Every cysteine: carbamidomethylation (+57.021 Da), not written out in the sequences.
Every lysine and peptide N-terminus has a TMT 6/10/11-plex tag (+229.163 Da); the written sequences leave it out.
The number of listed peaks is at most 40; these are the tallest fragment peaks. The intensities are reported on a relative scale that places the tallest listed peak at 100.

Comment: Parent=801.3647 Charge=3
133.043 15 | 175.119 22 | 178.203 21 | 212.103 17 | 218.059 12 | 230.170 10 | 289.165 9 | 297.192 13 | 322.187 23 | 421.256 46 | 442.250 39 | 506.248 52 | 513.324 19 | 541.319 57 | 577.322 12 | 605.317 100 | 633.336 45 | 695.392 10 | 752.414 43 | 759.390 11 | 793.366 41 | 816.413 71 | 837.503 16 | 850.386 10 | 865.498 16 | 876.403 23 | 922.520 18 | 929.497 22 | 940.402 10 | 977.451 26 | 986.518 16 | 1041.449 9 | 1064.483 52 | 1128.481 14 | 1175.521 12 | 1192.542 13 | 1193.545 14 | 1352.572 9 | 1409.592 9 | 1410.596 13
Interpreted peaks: 175.119 is y(1) +R; 322.187 is y(2) +F; 421.256 is y(3) +V; 633.336 is y(5) +PD; 793.366 is y(6) +C; 940.402 is y(7) +M[+15.9949]; 1041.449 is y(8) +T; 1128.481 is y(9) +S; 506.248 is b(2) +M[+15.9949]E; 605.317 is b(3) +V; 759.390 is b(5) +PG; 816.413 is b(6) +G; 929.497 is b(7) +I; 986.518 is b(8) +G; 876.403 is y(7)-CH4SO; 977.451 is y(8)-CH4SO; 1064.483 is y(9)-CH4SO; 1192.542 is y(10)-CH4SO; 1352.572 is y(11)-CH4SO; 1409.592 is y(12)-CH4SO; 442.250 is b(2)-CH4SO; 541.319 is b(3)-CH4SO; 695.392 is b(5)-CH4SO; 752.414 is b(6)-CH4SO; 865.498 is b(7)-CH4SO; 922.520 is b(8)-CH4SO; 577.322 is a(3); 212.103 is internal PGG; 218.059 is internal GC; 133.043 is imm C(cam); 230.170 is intact tag; 1193.545 is y(10)-CH4SO isotope; 1410.596 is y(12)-CH4SO isotope
Candidate peptides: {"M[+15.9949]EVPGGIGCQSTM[+15.9949]CPDVFR": "99%"}
Modified residues: oxidation on M1 and oxidation on M13
Share of listed intensity explained: 90%
Cleavages seen: 14 of 18
Source protein: Alanine--glyoxylate aminotransferase 2, mitochondrial (Agxt2, Q3UEG6)
Protein positions: 214-232
Observed mass: 2401.072 Da

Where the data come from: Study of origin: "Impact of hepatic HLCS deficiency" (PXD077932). The sample was prepared from Mus musculus. The proteins had been digested by trypsin. Data were collected with HCD fragmentation on Orbitrap Fusion Lumos.